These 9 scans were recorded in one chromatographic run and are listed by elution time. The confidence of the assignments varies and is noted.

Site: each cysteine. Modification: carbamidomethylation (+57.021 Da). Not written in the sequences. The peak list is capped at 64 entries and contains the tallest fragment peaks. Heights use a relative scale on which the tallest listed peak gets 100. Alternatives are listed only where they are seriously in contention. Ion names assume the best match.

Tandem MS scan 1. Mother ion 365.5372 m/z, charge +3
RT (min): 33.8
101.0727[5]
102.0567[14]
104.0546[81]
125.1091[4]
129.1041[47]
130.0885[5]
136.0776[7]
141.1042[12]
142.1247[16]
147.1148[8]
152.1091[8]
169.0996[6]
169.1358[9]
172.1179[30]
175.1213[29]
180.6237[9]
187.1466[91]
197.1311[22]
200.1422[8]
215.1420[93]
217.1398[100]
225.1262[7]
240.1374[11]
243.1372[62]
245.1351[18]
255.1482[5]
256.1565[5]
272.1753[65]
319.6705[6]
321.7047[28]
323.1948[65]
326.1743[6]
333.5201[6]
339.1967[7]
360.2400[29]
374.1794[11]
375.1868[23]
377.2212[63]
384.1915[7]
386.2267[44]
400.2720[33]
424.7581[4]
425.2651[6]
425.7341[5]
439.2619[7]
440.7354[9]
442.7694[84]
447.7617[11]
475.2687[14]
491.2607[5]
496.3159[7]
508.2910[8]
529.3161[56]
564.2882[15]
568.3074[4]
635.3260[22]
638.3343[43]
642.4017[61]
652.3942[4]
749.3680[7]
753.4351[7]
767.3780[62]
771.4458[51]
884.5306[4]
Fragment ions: 215.1420 is b2, 187.1466 is a2, 767.3780 is y6, 638.3343 is y5, 360.2400 is y3, 175.1213 is y1, 375.1868 is y6-H2O++, 197.1311 is b2-H2O, 102.0567 is imm E, 475.2687 is y4, 440.7354 is y7++, 180.6237 is y3++, 136.0776 is imm Y, 749.3680 is y6-H2O, 384.1915 is y6++, 439.2619 is b4-H2O, 319.6705 is y5++, 491.2607 is y8++
Peptide call: LTIEYDGKR
Confidence: very strong, 98%
Could also be: none close
Chemical formula: C48H79N13O16
Theoretical neutral mass: 1093.5768 Da
Mass error: +11.9 ppm
Cleavages seen: 7 of 8
Observed mass: 1093.590 Da

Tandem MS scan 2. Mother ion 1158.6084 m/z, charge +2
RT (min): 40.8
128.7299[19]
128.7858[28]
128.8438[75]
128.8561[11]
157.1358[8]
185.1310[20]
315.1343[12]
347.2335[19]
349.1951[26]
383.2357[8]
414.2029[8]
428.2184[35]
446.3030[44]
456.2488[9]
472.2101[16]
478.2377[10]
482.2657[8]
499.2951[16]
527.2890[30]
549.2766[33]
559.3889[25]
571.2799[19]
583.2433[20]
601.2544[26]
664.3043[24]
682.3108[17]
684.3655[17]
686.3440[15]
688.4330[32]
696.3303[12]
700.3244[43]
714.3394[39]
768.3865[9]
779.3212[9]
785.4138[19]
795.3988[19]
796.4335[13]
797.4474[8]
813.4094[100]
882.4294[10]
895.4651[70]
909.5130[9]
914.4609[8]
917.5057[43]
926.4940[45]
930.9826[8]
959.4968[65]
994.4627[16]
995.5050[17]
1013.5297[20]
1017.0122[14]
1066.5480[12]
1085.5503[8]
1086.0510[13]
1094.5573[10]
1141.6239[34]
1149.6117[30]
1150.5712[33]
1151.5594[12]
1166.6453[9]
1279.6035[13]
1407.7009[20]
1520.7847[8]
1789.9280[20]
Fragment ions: 895.4651 is y17++, 959.4968 is y19++, 1150.5712 is y11, 549.2766 is y5, 1149.6117 is precursor-H2O++, 527.2890 is b6, 349.1951 is y3, 664.3043 is y6, 1789.9280 is y17, 1407.7009 is y13, 185.1310 is b2, 994.4627 is y9, 499.2951 is a6, 1017.0122 is y20++, 1086.0510 is b22++ M+1, 1279.6035 is y12, 796.4335 is b9, 1066.5480 is y21++, 478.2377 is y4, 1166.6453 is b12, 909.5130 is b10, 456.2488 is b5, 157.1358 is a2, 1520.7847 is y14, 930.9826 is y18++, 1085.5503 is b22++, 383.2357 is PTAI internal
Peptide call: ALVDGAPTAIKEGVSKDDAEAMK
Confidence: weak, 50%
Could also be: ALVDGAPTALKEGVSKDDAEAMK (weak, 50%)
Observed mass: 2315.202 Da

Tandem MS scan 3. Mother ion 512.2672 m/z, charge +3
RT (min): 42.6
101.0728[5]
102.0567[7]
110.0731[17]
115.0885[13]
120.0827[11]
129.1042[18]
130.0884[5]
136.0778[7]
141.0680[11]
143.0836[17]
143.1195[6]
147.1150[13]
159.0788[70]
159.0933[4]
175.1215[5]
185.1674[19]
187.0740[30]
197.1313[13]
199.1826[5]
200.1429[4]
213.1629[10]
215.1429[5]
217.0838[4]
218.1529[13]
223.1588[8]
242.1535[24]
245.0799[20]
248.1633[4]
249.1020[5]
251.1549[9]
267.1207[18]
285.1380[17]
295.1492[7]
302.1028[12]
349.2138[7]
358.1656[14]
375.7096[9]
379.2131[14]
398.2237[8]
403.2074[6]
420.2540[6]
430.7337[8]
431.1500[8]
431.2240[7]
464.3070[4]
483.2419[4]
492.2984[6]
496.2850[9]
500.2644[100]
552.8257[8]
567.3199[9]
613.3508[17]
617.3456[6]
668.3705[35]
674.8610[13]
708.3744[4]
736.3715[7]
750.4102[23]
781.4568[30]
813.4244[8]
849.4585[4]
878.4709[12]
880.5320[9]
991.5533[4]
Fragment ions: 500.2644 is y5, 159.0788 is a2, 187.0740 is b2, 242.1535 is IQ internal, 750.4102 is y7, 245.0799 is DE internal, 613.3508 is y6, 110.0731 is imm H, 379.2131 is IQH internal, 358.1656 is DEI internal, 674.8610 is y12++, 302.1028 is b3, 878.4709 is y8, 375.7096 is y7++, 251.1549 is HI internal, 496.2850 is y9++, 552.8257 is y10++, 431.1500 is b4, 223.1588 is HI-CO internal, 431.2240 is y8-NH3++, 102.0567 is imm E, 403.2074 is y4, 492.2984 is IIQH internal, 617.3456 is y11++, 175.1215 is y1, 101.0728 is imm Q, 217.0838 is DE-CO internal, 483.2419 is y5-NH3, 991.5533 is y9
Peptide call: DADEIIQHIPGNGR
Confidence: very strong, 99%
Could also be: none close
Chemical formula: C64H103N21O23
Theoretical neutral mass: 1533.7536 Da
Mass error: +17.0 ppm
Cleavages seen: 10 of 13
Observed mass: 1533.780 Da

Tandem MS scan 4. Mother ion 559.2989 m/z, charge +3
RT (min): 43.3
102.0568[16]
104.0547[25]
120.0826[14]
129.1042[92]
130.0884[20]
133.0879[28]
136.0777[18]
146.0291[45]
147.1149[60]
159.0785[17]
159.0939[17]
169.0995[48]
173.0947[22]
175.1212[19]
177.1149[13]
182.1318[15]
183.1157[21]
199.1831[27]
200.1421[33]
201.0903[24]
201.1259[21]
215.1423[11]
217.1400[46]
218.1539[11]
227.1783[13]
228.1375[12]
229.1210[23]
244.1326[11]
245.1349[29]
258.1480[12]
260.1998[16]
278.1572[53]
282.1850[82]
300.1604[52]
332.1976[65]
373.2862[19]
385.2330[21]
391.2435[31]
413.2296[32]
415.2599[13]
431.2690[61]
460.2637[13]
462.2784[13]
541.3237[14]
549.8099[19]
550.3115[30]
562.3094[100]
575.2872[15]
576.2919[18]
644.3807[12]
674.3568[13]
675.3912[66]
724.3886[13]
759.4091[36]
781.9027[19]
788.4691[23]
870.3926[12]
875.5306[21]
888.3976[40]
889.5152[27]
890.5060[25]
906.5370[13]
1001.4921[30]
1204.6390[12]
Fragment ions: 562.3094 is y5, 129.1042 is y1-H2O, 675.3912 is y6, 332.1976 is y3, 431.2690 is y4, 147.1149 is y1, 300.1604 is GEL internal, 888.3976 is b8, 1001.4921 is b9, 104.0547 is imm M, 229.1210 is b2, 201.1259 is a2, 130.0884 is y1-NH3, 781.9027 is y14++, 102.0568 is imm E, 724.3886 is y13++, 870.3926 is b8-H2O, 1204.6390 is y11, 258.1480 is y2-NH3
Peptide call: IDDKTEGELLMVGQK
Confidence: very strong, 99%
Could also be: none close
Chemical formula: C71H122N18O26S
Theoretical neutral mass: 1674.8498 Da
Mass error: +14.9 ppm
Cleavages seen: 9 of 14
Protein: ATP-dependent helicase/nuclease subunit A (addA, A0AAW8RAB4)
Observed mass: 1674.875 Da

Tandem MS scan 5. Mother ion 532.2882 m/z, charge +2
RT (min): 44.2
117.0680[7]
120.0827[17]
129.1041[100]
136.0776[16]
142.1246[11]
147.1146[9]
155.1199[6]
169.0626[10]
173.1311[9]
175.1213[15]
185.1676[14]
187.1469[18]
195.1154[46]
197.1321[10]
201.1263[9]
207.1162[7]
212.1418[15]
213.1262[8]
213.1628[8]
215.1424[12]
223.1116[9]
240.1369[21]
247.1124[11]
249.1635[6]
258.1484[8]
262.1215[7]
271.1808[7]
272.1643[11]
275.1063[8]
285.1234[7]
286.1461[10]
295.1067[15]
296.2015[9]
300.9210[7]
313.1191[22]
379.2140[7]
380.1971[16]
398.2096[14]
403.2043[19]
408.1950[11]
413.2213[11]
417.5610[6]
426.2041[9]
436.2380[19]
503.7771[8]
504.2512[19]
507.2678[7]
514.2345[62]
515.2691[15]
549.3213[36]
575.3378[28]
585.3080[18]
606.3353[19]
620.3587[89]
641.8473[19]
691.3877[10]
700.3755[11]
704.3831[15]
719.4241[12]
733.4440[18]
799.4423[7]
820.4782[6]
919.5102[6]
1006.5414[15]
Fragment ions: 620.3587 is y5, 549.3213 is y4, 313.1191 is b4-H2O, 240.1369 is GSI-H2O internal, 436.2380 is y3, 733.4440 is y6, 120.0827 is imm F, 175.1213 is y1, 272.1643 is SIA internal, 169.0626 is b2-H2O, 426.2041 is b5-H2O, 258.1484 is GSI internal, 820.4782 is y7
Peptide call: EGGSIALNFR
Confidence: very strong, 99%
Could also be: none close
Chemical formula: C46H74N14O15
Theoretical neutral mass: 1062.5458 Da
Mass error: +15.1 ppm
Cleavages seen: 6 of 9
Observed mass: 1062.562 Da

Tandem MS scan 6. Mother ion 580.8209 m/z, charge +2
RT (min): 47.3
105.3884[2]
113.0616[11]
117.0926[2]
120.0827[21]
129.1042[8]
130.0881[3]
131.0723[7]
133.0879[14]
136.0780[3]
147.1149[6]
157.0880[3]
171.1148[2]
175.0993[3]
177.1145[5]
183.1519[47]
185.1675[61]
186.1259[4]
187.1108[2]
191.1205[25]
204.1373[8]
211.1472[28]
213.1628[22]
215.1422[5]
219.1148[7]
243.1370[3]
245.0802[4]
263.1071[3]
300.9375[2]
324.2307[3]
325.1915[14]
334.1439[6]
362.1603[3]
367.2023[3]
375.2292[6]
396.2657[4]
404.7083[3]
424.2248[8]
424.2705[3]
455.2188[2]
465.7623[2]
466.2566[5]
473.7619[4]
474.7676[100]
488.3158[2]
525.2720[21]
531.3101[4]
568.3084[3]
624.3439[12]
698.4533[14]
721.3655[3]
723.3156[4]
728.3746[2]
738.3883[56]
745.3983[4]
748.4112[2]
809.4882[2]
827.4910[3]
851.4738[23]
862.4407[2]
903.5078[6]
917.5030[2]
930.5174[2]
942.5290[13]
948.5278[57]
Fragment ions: 191.1205 is a2, 120.0827 is imm F, 698.4533 is y6, 942.5290 is y8, 129.1042 is y1-H2O, 219.1148 is b2, 334.1439 is b3, 375.2292 is y3, 147.1149 is y1, 827.4910 is y7, 130.0881 is y1-NH3, 809.4882 is y7-H2O, 488.3158 is y4
Peptide call: AFDEPLIVEK
Confidence: very strong, 99%
Could also be: none close
Chemical formula: C54H85N11O17
Theoretical neutral mass: 1159.6125 Da
Mass error: +12.7 ppm
Cleavages seen: 6 of 9
Protein: Uncharacterized protein (CKN69_04565, A0A2R8A464)
Observed mass: 1159.627 Da

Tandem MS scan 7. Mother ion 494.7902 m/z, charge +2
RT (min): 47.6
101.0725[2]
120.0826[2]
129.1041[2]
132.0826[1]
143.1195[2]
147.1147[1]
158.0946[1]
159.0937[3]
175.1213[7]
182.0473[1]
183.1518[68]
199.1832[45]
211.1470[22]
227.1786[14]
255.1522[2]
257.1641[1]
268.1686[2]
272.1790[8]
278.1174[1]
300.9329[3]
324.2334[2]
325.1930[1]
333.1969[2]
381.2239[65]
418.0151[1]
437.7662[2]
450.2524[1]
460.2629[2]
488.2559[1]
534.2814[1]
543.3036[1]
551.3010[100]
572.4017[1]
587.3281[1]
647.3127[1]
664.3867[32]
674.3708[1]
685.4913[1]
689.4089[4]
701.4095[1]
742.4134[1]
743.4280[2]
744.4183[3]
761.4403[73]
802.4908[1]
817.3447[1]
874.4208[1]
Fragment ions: 272.1790 is a2, 689.4089 is y5, 159.0937 is imm W, 333.1969 is y2, 802.4908 is y6, 147.1147 is y1
Peptide call: WILDKWK
Confidence: strong, 90%
Could also be: none close
Chemical formula: C50H73N11O10
Theoretical neutral mass: 987.5542 Da
Mass error: +11.8 ppm
Cleavages seen: 4 of 6
Observed mass: 987.566 Da

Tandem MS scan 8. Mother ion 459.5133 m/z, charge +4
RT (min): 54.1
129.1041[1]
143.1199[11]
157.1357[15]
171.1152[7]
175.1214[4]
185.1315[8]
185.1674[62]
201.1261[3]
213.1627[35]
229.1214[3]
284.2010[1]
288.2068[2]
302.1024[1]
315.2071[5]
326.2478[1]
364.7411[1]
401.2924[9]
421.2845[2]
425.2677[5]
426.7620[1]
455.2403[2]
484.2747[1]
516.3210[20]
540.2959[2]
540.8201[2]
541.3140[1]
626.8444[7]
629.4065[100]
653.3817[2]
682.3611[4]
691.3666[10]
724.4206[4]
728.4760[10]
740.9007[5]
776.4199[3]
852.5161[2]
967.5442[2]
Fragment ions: 157.1357 is a2, 691.3666 is y12++, 185.1315 is b2, 626.8444 is y11++, 740.9007 is y13++, 425.2677 is y3, 682.3611 is y12-H2O++, 175.1214 is y1, 724.4206 is y6, 776.4199 is y14++, 288.2068 is y2, 540.2959 is y4, 653.3817 is y5, 540.8201 is y9++, 967.5442 is y8, 852.5161 is y7, 284.2010 is b3, 426.7620 is y7++, 484.2747 is y8++, 302.1024 is EGD internal
Peptide call: ALVAVEGDIDKAIDHLR
Confidence: very strong, 99%
Could also be: none close
Chemical formula: C80H135N23O26
Theoretical neutral mass: 1833.9949 Da
Mass error: +15.9 ppm
Cleavages seen: 14 of 16
Protein: Elongation factor Ts (tsf, A0A2R8A0E4)
Observed mass: 1834.024 Da

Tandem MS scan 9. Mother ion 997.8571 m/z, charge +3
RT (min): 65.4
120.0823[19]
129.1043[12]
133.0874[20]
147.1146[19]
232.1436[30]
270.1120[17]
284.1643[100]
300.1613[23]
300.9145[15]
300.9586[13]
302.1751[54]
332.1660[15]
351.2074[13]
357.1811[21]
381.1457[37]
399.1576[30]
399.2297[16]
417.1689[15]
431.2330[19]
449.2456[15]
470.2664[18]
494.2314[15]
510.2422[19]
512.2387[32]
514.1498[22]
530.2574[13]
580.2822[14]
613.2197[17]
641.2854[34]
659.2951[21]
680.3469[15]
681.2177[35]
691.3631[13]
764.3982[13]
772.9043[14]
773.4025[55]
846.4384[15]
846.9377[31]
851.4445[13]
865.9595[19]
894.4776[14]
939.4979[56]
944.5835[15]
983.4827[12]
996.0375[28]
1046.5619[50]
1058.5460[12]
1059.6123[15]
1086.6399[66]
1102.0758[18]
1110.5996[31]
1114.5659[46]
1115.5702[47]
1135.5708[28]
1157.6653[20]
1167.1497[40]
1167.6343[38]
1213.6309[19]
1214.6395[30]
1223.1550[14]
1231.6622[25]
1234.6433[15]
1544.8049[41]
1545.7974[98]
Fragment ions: 939.4979 is y17++, 1046.5619 is y19++, 1115.5702 is b10 M+1, 1114.5659 is b10, 1167.1497 is y21++, 641.2854 is b6-H2O, 512.2387 is b5-H2O, 1110.5996 is y20++, 399.1576 is b4-H2O, 996.0375 is y18++, 1231.6622 is y22++, 357.1811 is QDI internal, 659.2951 is b6, 865.9595 is y16++, 147.1146 is y1, 120.0823 is imm F, 470.2664 is QDII internal, 1102.0758 is y20-NH3++, 270.1120 is b3-H2O, 1059.6123 is y9, 944.5835 is y8, 417.1689 is b4, 1223.1550 is y22-NH3++, 530.2574 is b5, 983.4827 is b9-H2O, 129.1043 is y1-H2O
Peptide call: EGTELELQTIFTDANNGVDSLKQDIIK
Confidence: strong, 90%
Could also be: none close
Chemical formula: C129H211N33O48
Theoretical neutral mass: 2990.5084 Da
Mass error: +13.7 ppm
Cleavages seen: 11 of 26
Protein: NodB homology domain-containing protein (CKN69_08305, A0A5F0MEI6)
Observed mass: 2990.549 Da
Likely co-fragmented peptide: STIFPSFVGYTIAVYDGR, charge 2, m/z 997.02; its peaks: 232.1436 is y2, 302.1751 is b3, 449.2456 is b4, 680.3469 is y6, 894.4776 is y8, 1213.6309 is y11

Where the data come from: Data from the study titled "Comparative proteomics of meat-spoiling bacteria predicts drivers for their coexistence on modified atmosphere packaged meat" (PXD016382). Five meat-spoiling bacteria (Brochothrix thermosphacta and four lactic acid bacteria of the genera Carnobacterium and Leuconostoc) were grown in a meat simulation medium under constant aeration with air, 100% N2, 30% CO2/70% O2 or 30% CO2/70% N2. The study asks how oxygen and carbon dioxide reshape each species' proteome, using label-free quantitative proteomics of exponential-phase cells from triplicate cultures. Recorded for this sample: material: bacterial cells; medium: meat simulation medium; time: exponential growth phase. Protease for the digest: trypsin. Peptides were fragmented with HCD and the spectra were recorded on Q Exactive HF-X.